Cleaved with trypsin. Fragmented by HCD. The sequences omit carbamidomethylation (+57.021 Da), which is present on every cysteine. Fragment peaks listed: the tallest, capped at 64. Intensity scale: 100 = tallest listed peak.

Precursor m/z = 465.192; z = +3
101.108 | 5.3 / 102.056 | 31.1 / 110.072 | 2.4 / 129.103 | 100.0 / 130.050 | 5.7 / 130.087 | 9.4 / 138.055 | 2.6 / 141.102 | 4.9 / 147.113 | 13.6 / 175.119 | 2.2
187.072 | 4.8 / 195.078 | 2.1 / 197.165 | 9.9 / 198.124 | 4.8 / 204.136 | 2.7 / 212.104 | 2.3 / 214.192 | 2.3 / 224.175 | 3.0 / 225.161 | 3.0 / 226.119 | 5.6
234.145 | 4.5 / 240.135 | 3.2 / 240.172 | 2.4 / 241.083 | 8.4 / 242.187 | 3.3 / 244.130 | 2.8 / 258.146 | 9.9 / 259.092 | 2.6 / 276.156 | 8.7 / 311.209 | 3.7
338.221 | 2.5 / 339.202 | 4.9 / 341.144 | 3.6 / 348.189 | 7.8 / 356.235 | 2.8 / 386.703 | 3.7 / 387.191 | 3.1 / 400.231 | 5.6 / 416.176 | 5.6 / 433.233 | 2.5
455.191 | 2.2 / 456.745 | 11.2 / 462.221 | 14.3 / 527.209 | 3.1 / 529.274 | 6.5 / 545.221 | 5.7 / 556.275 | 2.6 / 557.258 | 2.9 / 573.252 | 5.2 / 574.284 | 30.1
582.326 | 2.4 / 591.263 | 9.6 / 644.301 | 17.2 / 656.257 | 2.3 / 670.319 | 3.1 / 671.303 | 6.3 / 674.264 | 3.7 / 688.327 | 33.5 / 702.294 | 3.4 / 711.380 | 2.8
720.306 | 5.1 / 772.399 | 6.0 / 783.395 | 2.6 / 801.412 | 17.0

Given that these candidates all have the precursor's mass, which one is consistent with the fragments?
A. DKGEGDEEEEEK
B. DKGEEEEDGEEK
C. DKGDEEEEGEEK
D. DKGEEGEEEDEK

C, which is DKGDEEEEGEEK. Matched fragment ions of the b and y series: 3 for A, 4 for B, 9 for C and 3 for D.

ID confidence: 99%
Matched peaks:
mz,ion
147.113,y1 +K
276.156,y2 +E
462.221,y4 +GE
591.263,y5 +E
720.306,y6 +E
244.130,b2 +DK
416.176,b4 +GD
545.221,b5 +E
674.264,b6 +E
129.103,y1-H2O
130.087,y1-NH3
258.146,y2-H2O
387.191,y3-H2O
573.252,y5-H2O
702.294,y6-H2O
226.119,b2-H2O
527.209,b5-H2O
656.257,b6-H2O
101.108,imm. K
102.056,imm. E
Likely co-fragmented peptide: KINPENSK, 2+, precursor 465.26. Ions: y2 234.145, b2 242.187, y3 348.189, y5 574.284, b5 582.326, y6 688.327, y7 801.412